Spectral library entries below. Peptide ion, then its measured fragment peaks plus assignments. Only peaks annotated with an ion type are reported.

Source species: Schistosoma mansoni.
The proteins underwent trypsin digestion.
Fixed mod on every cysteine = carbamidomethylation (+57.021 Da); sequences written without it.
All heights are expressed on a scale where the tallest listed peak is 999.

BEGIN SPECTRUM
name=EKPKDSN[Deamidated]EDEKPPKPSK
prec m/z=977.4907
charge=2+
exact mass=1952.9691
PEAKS
147.112;22 y1 / 226.154;315 int(KP) / 234.145;32 y2
240.133;49 b2-18 / 313.184;26 y3-18 / 323.207;295 int(KPP)
331.196;454 y3 / 341.182;73 int(PKD) / 459.289;33 y4
543.240;44 int(PKDSN[Deamidated]) / 580.305;24 b5-18 / 635.384;44 y6-18
653.397;679 y6 / 781.485;114 y7 / 839.925;67 y15-18(2+)
840.417;54 y15-17(2+) / 910.536;27 y8 / 1026.427;31 b9-18
1044.447;259 b9 / 1283.573;45 b11-18 / 1301.590;86 b11
1356.660;126 y12 / 1471.686;111 y13 / 1696.840;999 y15
END SPECTRUM
Assignment confidence: 0.85

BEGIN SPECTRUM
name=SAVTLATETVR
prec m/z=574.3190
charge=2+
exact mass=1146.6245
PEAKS
84.045;198 Imm-E-18 / 86.097;999 Imm-L/I / 102.055;126 Imm-E
159.076;372 b2 / 175.119;365 y1 / 258.143;142 b3
341.180;132 b4-18 / 375.235;105 y3 / 605.325;263 y5
676.361;614 y6 / 789.446;313 y7 / 890.498;474 y8
END SPECTRUM
Assignment confidence: 0.99